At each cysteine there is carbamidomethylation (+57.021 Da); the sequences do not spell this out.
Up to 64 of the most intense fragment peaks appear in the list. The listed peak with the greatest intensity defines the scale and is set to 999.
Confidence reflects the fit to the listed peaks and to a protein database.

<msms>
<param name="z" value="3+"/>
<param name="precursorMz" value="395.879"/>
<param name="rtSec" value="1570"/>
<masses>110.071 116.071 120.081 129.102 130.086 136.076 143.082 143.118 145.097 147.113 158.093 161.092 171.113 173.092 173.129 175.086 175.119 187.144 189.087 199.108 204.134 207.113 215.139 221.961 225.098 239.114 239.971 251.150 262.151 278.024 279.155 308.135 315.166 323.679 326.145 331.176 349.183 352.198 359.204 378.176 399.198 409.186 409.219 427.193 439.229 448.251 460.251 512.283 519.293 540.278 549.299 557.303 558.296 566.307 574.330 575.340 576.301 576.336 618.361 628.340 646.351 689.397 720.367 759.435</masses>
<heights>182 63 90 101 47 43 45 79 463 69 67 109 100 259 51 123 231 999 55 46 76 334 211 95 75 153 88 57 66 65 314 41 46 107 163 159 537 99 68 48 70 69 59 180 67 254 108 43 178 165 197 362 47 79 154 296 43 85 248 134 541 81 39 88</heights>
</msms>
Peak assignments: 175.119 (y1), 262.151 (y2), 349.183 (y3), 448.251 (y4), 549.299 (y5), 646.351 (y6), 323.679 (y6++), 759.435 (y7), 189.087 (b2), 427.193 (b4), 540.278 (b5), 158.093 (y1-NH3), 331.176 (y3-H2O), 628.340 (y6-H2O), 315.166 (y6-NH3++), 409.186 (b4-H2O), 720.367 (b7-H2O), 161.092 (a2), 399.198 (a4), 512.283 (a5), 308.135 (internal-STH-H2O), 326.145 (internal-STH), 352.198 (internal-THI), 439.229 (internal-STHI), 110.071 (imm. H)
Plausible peptides:
- TSTHIPTVSSR - very strong
Modified residues: none | Molecular formula: C49H84N16O18 | Theoretical neutral mass: 1184.6149 Da | Bonds covered: 8 of 10 | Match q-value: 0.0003 | Protein's organism: Phaffia rhodozyma | Measured neutral mass: 1184.615 Da | Order taken from the database: T1-S2, T3-H4

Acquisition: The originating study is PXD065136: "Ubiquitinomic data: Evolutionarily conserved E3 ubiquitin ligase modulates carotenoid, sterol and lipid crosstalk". The sample was sourced from Phaffia rhodozyma. Recorded for this sample: strain: CBS 6938; material: cells; time: 12 h culture; extract: K-ε-GG ubiquitin remnant peptide enrichment. The proteins had been digested by trypsin. Instrument: Q Exactive HF-X; fragmentation: HCD.